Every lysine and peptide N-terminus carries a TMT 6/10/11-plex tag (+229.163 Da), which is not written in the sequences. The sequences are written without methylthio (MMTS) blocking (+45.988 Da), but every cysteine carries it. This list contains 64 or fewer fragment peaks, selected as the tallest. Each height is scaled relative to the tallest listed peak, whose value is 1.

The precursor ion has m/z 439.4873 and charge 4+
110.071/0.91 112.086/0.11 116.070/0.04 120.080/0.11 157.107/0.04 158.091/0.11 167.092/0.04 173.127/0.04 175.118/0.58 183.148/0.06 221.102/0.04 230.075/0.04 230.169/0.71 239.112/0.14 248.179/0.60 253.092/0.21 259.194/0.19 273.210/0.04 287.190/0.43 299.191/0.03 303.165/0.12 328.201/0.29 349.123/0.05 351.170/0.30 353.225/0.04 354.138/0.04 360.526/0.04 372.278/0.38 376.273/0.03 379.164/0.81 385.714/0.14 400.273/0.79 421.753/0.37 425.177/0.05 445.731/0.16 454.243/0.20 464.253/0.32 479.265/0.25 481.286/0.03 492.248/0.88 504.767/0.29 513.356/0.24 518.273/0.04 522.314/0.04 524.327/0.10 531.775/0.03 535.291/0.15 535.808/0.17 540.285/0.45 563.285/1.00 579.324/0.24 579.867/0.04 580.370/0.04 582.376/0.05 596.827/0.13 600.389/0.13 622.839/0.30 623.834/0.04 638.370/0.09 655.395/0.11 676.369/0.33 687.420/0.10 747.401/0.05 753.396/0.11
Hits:
#1 CLALATHDNPLRR, high, 99%
Formula: C71[13C]4H128N23[15N]O20S2; Calculated mass: 1753.9283 Da; Precursor mass error: -4.7 ppm; Explained intensity: 65%; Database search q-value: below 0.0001; Neutral mass: 1753.920 Da
Fragment matches:
m/z 110.071: immonium H
m/z 112.086: immonium R-NH3
m/z 157.107: y1-H2O
m/z 158.091: y1-NH3
m/z 175.118: y1
m/z 221.102: int TH-H2O
m/z 230.075: int DN
m/z 230.169: intact tag
m/z 239.112: int TH
m/z 253.092: int HD
m/z 303.165: y7+++
m/z 328.201: y5++
m/z 351.170: a1
m/z 354.138: int THD
m/z 360.526: y9+++
m/z 379.164: b1
m/z 385.714: y6++
m/z 425.177: int ATHD
m/z 445.731: y7-NH3++
m/z 454.243: y7++
m/z 464.253: a2
m/z 481.286: int NPLR
m/z 492.248: b2
m/z 504.767: y8++
m/z 524.327: y4-NH3
m/z 531.775: y9-NH3++
m/z 535.291: a3
m/z 540.285: y9++
m/z 563.285: b3
m/z 596.827: y10++
m/z 623.834: y11-NH3++
m/z 638.370: y5-NH3
m/z 655.395: y5
m/z 676.369: b4
m/z 747.401: b5
m/z 753.396: y6-NH3

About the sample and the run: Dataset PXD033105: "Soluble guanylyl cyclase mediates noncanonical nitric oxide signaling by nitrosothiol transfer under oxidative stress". The study's record names Mus musculus and Rattus norvegicus. The enzyme used for digestion was trypsin. The experiment used Q Exactive HF as its mass spectrometer.